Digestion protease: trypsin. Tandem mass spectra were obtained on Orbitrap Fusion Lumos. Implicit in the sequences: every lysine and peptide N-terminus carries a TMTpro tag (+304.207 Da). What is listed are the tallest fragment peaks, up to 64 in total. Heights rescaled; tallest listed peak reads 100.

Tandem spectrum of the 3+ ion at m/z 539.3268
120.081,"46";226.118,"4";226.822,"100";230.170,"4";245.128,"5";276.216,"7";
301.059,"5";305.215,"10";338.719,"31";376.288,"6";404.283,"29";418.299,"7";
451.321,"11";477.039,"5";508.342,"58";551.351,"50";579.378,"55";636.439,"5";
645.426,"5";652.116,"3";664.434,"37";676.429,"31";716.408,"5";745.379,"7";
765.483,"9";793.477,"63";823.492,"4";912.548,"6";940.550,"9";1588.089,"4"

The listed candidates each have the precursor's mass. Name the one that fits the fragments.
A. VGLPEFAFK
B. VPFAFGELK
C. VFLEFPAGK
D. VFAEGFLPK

Result: C, VFLEFPAGK. In terms of matched b and y ions, the counts are 2 for A, 2 for B, 11 for C and 3 for D.

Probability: 99%
Assignments: 120.081 is imm F, 226.118 is int PAG, 245.128 is int FP, 305.215 is tag ion, 338.719 is y4^2, 376.288 is a1, 404.283 is b1, 451.321 is y1, 508.342 is y2, 551.351 is b2, 579.378 is y3, 636.439 is a3, 664.434 is b3, 676.429 is y4, 765.483 is a4, 793.477 is b4, 823.492 is y5, 912.548 is a5, 940.550 is b5